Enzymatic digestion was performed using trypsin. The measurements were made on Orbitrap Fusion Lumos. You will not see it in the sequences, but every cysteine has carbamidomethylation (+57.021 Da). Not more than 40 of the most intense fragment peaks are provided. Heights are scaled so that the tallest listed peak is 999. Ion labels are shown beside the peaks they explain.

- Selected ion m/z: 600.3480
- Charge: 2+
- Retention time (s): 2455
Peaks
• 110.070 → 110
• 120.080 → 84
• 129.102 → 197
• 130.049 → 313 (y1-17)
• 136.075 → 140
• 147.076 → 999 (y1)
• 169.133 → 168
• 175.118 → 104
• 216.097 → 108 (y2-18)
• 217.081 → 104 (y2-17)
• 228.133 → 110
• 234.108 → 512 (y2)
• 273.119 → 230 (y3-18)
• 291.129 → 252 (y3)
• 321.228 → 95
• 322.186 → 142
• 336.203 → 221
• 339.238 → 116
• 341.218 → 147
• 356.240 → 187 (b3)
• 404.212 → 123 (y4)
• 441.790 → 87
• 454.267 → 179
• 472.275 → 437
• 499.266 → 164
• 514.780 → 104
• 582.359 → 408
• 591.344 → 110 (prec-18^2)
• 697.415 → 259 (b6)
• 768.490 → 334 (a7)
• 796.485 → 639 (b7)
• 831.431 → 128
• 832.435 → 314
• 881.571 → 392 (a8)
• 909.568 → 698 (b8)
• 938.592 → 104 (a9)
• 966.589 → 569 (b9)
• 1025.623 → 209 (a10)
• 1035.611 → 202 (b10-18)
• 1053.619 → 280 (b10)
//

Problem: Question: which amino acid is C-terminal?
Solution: The residue is glutamine (Q).

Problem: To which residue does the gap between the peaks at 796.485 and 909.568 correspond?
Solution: The gap is 113.083, which matches leucine or isoleucine (L/I), residue mass 113.084.

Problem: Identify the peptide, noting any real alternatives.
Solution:
1. AKRPLMVLGSQ (confidence 99%)

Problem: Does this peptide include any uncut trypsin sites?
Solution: missed=1; after K2.

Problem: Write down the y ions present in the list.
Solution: y1, y2, y3 and y4.